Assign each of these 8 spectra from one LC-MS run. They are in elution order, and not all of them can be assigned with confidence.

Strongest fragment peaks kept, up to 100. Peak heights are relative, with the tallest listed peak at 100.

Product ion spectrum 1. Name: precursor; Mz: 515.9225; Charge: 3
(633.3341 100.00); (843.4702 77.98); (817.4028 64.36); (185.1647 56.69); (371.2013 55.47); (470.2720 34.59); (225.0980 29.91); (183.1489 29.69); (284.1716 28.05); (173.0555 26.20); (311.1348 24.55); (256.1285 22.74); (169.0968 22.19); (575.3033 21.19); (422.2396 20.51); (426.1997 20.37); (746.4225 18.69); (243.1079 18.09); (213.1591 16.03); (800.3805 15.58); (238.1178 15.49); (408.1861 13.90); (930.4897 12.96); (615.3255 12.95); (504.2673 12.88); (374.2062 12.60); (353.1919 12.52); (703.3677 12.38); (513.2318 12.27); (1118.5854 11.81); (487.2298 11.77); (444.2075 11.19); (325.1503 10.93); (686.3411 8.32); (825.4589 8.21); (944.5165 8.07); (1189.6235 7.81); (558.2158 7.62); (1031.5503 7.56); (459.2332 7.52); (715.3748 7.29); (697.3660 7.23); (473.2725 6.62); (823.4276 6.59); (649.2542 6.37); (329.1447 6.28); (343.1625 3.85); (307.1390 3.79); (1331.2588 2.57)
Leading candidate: GDSPASSTPIYVSHK
Posterior probability: 0.99
Bond coverage: 11 of 14
Protein: Fibronectin (LOC100380696, A0ABM3D8R4)
Measured neutral mass: 1544.746 Da
Matched peaks:
284.1716	y2
371.2013	y3
470.2720	y4
633.3341	y5
746.4225	y6
843.4702	y7
422.2396	y7²⁺
944.5165	y8
1031.5503	y9
1118.5854	y10
1189.6235	y11
173.0555	b2
353.1919	y3-H2O
615.3255	y5-H2O
825.4589	y7-H2O
169.0968	internal PA
225.0980	internal SH
238.1178	internal SPA-H2O
256.1285	internal SPA
343.1625	internal SPAS
374.2062	internal PIY
444.2075	internal PASST
473.2725	internal PIYV
487.2298	internal YVSH
697.3660	internal PIYVSH

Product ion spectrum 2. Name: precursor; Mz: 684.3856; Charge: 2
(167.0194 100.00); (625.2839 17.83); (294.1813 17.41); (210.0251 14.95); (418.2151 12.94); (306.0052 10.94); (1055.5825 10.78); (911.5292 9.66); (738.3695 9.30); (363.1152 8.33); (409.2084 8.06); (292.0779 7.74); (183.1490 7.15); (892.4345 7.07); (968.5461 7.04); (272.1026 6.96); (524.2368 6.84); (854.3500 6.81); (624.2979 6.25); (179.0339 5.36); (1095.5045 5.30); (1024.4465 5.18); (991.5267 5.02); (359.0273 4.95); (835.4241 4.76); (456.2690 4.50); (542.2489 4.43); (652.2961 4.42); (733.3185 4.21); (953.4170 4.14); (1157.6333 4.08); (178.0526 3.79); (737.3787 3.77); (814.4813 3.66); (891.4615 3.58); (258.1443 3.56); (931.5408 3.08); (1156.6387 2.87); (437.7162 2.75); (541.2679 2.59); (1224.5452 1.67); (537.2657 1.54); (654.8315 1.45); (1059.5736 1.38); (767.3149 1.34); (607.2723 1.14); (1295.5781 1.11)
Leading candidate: LAQSGPPSTLLQR
Posterior probability: 0.90
Bond coverage: 5 of 12
Measured neutral mass: 1366.757 Da
Matched peaks:
814.4813	y7
911.5292	y8
456.2690	y8²⁺
968.5461	y9
1055.5825	y10
738.3695	b8
537.2657	b6-NH3

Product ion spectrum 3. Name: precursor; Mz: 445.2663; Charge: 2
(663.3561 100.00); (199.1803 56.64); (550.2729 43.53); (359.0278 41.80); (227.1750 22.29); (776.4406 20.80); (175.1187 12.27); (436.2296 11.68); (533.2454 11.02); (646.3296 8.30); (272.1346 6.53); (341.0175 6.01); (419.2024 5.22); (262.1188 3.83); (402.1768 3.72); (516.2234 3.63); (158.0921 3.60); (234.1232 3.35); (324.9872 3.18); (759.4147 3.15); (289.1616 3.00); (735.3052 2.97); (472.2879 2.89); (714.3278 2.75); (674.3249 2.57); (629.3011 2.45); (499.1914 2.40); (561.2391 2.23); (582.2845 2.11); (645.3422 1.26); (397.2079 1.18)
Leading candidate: LLLNFNR
Posterior probability: 0.99
Bond coverage: 6 of 6
Protein: Carboxypeptidase N subunit 2 (zgc:153913, A0A1S3QZ02)
Measured neutral mass: 888.518 Da
Matched peaks:
175.1187	y1
289.1616	y2
436.2296	y3
550.2729	y4
663.3561	y5
776.4406	y6
227.1750	b2
158.0921	y1-NH3
272.1346	y2-NH3
419.2024	y3-NH3
533.2454	y4-NH3
646.3296	y5-NH3
759.4147	y6-NH3
199.1803	a2
234.1232	internal NF-CO
262.1188	internal NF

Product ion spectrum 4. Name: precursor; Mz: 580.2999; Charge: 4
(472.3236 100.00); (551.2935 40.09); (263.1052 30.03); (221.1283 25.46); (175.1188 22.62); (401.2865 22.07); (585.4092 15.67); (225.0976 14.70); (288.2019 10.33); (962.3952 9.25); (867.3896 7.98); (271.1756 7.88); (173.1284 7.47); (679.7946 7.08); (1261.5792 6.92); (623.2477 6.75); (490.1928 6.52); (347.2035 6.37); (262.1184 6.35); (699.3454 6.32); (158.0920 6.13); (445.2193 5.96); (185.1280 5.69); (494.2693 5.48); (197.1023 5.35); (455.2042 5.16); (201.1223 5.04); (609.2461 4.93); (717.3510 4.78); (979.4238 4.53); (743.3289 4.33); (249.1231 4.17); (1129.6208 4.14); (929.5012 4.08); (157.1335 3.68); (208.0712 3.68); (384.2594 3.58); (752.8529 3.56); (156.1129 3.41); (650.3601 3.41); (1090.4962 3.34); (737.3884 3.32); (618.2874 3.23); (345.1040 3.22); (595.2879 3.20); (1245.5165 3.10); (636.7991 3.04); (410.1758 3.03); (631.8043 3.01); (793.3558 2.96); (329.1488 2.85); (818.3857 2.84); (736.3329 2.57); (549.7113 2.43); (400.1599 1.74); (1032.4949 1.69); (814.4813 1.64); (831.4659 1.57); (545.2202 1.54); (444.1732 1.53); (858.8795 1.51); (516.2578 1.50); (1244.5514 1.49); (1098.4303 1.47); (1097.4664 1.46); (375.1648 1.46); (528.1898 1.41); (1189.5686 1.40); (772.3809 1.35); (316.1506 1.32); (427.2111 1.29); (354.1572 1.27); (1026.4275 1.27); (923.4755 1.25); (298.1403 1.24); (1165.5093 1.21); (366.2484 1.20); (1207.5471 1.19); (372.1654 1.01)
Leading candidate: TFSHPNYDKVTVDNDIALLR
Posterior probability: 0.99
Bond coverage: 12 of 19
Protein: Vitamin K-dependent protein C (proc, A0A1S3LUK3)
Measured neutral mass: 2317.170 Da
Matched peaks:
175.1188	y1
288.2019	y2
401.2865	y3
472.3236	y4
585.4092	y5
814.4813	y7
929.5012	y8
1129.6208	y10
923.4755	y16²⁺
249.1231	b2
962.3952	b8
1090.4962	b9
1189.5686	b10
595.2879	b10²⁺
752.8529	b13²⁺
867.3896	b15²⁺
158.0920	y1-NH3
271.1756	y2-NH3
384.2594	y3-NH3
455.2042	b4-H2O
636.7991	b11-H2O²⁺
858.8795	b15-NH3²⁺
221.1283	a2
157.1335	internal IA-CO
173.1284	internal VT-CO
185.1280	internal IA
197.1023	internal SH-CO
201.1223	internal VT
225.0976	internal SH
298.1403	internal TVD-H2O
316.1506	internal TVD
345.1040	internal DND
354.1572	internal FSH-H2O
372.1654	internal FSH
375.1648	internal PNY
444.1732	internal VDND
490.1928	internal PNYD
618.2874	internal PNYDK
717.3510	internal PNYDKV
Probably co-isolated: FNADSDSSHHFILNSVGFATR, 4+, precursor 581.28. Ions: b2 262.1184, y3 347.2035, y4 494.2693, y5 551.2935, y6 650.3601, y7 737.3884

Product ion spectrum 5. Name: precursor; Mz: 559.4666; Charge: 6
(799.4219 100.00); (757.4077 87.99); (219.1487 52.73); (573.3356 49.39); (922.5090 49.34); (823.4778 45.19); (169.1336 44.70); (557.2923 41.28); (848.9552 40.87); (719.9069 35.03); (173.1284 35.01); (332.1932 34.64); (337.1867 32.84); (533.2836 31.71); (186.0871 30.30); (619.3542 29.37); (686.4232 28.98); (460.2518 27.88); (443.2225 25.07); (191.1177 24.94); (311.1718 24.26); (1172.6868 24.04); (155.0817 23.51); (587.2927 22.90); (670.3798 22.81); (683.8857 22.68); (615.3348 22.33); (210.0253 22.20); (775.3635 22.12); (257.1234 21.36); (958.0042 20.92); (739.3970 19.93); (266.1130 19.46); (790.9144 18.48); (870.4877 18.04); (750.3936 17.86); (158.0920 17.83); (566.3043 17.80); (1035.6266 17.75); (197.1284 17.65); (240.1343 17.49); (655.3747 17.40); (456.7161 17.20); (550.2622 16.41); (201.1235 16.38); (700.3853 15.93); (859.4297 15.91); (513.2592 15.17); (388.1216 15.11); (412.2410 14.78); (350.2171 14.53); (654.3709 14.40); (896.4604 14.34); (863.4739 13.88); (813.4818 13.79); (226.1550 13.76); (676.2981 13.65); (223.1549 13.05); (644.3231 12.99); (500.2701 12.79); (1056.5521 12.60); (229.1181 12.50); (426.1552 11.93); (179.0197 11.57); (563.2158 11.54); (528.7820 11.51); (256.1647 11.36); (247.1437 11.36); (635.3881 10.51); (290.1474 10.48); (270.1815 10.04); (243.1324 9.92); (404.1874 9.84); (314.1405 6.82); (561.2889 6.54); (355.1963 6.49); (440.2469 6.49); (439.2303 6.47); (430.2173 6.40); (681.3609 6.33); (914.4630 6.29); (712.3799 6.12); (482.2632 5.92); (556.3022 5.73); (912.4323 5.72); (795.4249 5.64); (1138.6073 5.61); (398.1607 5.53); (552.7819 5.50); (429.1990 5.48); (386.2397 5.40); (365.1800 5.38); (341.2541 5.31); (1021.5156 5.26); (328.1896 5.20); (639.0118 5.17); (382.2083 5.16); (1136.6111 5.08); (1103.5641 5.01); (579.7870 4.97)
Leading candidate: SLKEELGIEGPVNAAFVC[Carbamidomethyl]AGHHIVHIIQGQK
Posterior probability: 0.99
Bond coverage: 20 of 30
Protein: Hemopexin (hpxb, A0A1S3MVQ2)
Measured neutral mass: 3350.756 Da
Matched peaks:
332.1932	y3
460.2518	y4
573.3356	y5
686.4232	y6
823.4778	y7
412.2410	y7²⁺
1035.6266	y9
1172.6868	y10
655.3747	y11²⁺
683.8857	y12²⁺
799.4219	y14²⁺
533.2836	y14³⁺
848.9552	y15²⁺
566.3043	y15³⁺
615.3348	y16³⁺
639.0118	y17³⁺
201.1235	b2
587.2927	b5
700.3853	b6
757.4077	b7
870.4877	b8
500.2701	b9²⁺
1056.5521	b10
528.7820	b10²⁺
443.2225	y4-NH3
556.3022	y5-NH3
790.9144	y14-NH3²⁺
440.2469	b4-H2O
739.3970	b7-H2O
173.1284	a2
155.0817	internal GP
158.0920	internal NA-CO
169.1336	internal PV-CO
186.0871	internal NA
197.1284	internal PV
219.1487	internal FV-CO
243.1324	internal EL
247.1437	internal FV
257.1234	internal NAA
290.1474	internal AAF
311.1718	internal PVN
350.2171	internal HIV
382.2083	internal PVNA
426.1552	internal C[Carbamidomethyl]AGH
429.1990	internal EELG

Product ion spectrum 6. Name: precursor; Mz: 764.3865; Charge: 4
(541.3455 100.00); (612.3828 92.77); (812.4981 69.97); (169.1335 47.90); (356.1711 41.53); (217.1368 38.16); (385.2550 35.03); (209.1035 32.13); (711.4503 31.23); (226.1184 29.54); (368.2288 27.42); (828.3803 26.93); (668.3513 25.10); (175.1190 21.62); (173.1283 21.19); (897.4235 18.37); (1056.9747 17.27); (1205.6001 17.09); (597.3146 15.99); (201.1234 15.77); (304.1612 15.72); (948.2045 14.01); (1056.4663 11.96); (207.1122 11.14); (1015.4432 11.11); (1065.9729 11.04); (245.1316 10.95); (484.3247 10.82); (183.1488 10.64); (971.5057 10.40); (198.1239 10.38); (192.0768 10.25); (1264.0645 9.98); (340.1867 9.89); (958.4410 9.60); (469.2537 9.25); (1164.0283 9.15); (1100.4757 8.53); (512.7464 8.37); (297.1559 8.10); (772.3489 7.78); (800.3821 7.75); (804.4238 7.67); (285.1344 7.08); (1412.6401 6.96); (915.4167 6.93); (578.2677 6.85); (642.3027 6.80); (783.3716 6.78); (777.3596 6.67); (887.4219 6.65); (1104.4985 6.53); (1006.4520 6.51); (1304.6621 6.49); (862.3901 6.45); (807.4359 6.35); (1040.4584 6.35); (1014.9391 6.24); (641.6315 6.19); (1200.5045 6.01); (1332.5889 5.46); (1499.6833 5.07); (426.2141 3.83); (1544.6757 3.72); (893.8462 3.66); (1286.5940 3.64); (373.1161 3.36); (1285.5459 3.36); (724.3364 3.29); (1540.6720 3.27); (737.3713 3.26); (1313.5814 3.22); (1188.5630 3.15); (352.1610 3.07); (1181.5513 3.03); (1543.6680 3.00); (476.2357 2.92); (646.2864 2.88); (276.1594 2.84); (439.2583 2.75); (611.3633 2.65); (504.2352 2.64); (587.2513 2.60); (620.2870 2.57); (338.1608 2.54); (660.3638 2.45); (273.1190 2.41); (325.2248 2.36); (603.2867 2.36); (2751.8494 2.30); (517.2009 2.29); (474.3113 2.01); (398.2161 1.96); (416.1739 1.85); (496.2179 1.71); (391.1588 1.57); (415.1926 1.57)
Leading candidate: AHFLQAC[Carbamidomethyl]PDC[Carbamidomethyl]LVMHFSNTITVAGVPIR
Posterior probability: 0.99
Bond coverage: 18 of 26
Protein: Saxitoxin and tetrodotoxin-binding protein 1 (LOC106611802, A0A1S3SU51)
Measured neutral mass: 3053.517 Da
Matched peaks:
175.1190	y1
385.2550	y3
484.3247	y4
541.3455	y5
612.3828	y6
711.4503	y7
812.4981	y8
209.1035	b2
356.1711	b3
469.2537	b4
597.3146	b5
668.3513	b6
828.3803	b7
1040.4584	b9
1313.5814	b11
1412.6401	b12
772.3489	b13²⁺
1014.9391	b17²⁺
368.2288	y3-NH3
338.1608	b3-H2O
1056.4663	b18-H2O²⁺
1164.0283	b20-NH3²⁺
800.3821	a7
173.1283	internal TV-CO
201.1234	internal TV
285.1344	internal HF
373.1161	internal C[Carbamidomethyl]PD
398.2161	internal HFL
416.1739	internal MHF
1015.4432	b17²⁺ isotope
1056.9747	b18-H2O²⁺ isotope

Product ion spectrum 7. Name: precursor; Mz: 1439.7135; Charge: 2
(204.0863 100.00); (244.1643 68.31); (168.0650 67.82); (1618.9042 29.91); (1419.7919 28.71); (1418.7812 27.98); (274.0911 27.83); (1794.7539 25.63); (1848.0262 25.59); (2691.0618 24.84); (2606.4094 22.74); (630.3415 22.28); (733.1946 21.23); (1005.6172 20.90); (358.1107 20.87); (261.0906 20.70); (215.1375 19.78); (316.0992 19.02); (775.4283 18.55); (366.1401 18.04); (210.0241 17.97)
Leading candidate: MENPLTC[Carbamidomethyl]GEEVSITIQYAIVGETVPK
Posterior probability: 0.60
Measured neutral mass: 2877.412 Da
Matched peaks:
244.1643	y2
630.3415	y6
1418.7812	y13
1618.9042	y15
261.0906	b2
1419.7919	y13 isotope

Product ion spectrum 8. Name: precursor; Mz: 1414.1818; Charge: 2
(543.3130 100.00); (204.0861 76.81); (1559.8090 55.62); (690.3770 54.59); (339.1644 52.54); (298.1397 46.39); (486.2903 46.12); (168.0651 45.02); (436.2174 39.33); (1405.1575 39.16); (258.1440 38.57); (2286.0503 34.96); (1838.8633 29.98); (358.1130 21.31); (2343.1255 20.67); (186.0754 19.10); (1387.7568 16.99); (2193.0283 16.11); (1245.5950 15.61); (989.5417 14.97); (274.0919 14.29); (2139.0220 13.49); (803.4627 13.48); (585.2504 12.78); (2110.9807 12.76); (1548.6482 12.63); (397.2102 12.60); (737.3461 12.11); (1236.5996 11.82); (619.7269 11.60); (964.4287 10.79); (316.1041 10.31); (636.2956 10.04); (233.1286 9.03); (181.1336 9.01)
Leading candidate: [Gln->pyro-Glu]-QLNPAETGEMVDGDRLEWLFGPLEK
Posterior probability: 0.90
Bond coverage: 11 of 24
Protein: Plasma protease C1 inhibitor isoform X1 (LOC106609962, A0ABM3F5N5)
Measured neutral mass: 2826.349 Da
Matched peaks:
486.2903	y4
543.3130	y5
690.3770	y6
803.4627	y7
989.5417	y8
1387.7568	y11
1559.8090	y13
339.1644	b3
436.2174	b4
636.2956	b6
737.3461	b7
258.1440	y2-H2O
298.1397	internal PAE
585.2504	internal PAETGE

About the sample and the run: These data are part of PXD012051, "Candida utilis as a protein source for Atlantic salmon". The sample was prepared from Salmo salar. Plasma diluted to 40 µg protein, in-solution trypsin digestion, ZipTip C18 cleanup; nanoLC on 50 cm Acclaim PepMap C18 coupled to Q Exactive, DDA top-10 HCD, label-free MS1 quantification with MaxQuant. The sample: material: blood plasma. For digestion, trypsin was used. Instrument = Q Exactive.